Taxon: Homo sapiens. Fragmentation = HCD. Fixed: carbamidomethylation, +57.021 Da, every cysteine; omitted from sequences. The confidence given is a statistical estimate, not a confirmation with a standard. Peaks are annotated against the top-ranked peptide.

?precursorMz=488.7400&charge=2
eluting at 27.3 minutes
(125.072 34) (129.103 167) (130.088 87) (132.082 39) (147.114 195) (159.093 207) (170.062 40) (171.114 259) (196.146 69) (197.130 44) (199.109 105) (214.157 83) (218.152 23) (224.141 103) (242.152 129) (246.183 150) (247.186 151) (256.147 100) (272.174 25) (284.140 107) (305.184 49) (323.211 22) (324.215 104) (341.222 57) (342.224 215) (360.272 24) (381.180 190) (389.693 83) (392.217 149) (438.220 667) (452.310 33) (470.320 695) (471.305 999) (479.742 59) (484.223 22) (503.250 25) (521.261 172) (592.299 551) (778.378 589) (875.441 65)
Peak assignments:
y1 +K	147.114
y2 +A	218.152
y3 +S	305.184
y4 +S	392.217
y5 +E	521.261
y6 +A	592.299
y7 +W	778.378
y7++	389.693
y8 +P	875.441
y8++	438.220
b2 +TP	199.109
y1-H2O	129.103
y1-NH3	130.088
y5-H2O	503.250
y7-NH3++	381.180
a2	171.114
precursor-H2O++	479.742
internal PW-CO	256.147
internal PW	284.140
internal PWAE	484.223
immonium W	159.093
Ranked matches:
  TPWAESSAK, 0.90
Molecular formula: C43H65N11O15 | Matched intensity: 56% | Protein match: Dipeptidase 2 (DPEP2, Q9H4A9) | Protein positions: 219-227 | Organism: Homo sapiens | Residues whose order the peaks leave open: none